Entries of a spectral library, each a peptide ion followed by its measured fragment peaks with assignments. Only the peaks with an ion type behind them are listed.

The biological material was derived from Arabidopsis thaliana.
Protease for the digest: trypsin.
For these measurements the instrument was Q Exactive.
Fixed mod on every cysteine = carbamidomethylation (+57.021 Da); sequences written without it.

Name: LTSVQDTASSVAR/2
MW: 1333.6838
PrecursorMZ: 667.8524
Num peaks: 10
383.233 11 b4-H2O+
519.289 17 y5+
590.329 13 y6+
691.371 32 y7+
806.404 67 y8+
916.455 27 y9-H2O+
917.428 10 y9-NH3+
934.462 100 y9+
1033.521 18 y10+
1120.562 57 y11+
Estimated confidence: confident